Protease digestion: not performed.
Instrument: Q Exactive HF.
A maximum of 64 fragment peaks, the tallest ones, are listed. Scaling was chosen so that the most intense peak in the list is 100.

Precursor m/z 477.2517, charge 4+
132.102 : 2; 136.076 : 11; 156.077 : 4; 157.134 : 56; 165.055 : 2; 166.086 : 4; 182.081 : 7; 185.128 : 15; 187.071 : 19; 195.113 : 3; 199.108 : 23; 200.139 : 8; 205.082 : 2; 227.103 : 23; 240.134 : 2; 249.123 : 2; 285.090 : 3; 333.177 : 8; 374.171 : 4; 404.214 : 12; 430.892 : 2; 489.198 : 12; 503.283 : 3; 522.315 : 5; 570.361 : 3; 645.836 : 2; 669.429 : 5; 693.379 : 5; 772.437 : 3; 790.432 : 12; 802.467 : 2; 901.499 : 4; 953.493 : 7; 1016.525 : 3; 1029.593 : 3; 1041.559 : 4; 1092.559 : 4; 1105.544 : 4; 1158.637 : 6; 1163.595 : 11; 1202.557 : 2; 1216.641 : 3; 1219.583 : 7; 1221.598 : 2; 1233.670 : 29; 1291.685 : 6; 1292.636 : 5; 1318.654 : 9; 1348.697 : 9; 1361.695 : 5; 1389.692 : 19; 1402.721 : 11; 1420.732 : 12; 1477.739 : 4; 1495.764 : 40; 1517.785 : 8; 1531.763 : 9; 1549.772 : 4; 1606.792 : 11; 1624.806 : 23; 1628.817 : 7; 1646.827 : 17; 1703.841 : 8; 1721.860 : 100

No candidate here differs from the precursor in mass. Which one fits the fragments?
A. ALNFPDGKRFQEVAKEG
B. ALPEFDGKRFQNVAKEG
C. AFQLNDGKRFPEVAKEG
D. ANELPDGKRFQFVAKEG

It is B, ALPEFDGKRFQNVAKEG. Matched b and y ions stand at 6 for A, 10 for B, 4 for C and 4 for D.

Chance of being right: 99%
Annotation: y15 = 1721.860 | a2 = 157.134 | y13 = 1495.764 | y11 = 1233.670 | int. PE = 227.103 | y14 = 1624.806 | int. PE-CO = 199.108 | y2-H2O = 187.071 | b2 = 185.128 | int. PEFD = 489.198 | y4 = 404.214 | y14-H2O = 1606.792 | y12 = 1348.697 | y3 = 333.177 | int. AK = 200.139 | y15-H2O = 1703.841 | parent++ = 953.493 | y10-H2O = 1158.637 | int. PEF = 374.171 | y11-NH3 = 1216.641 | y5 = 503.283 | y2 = 205.082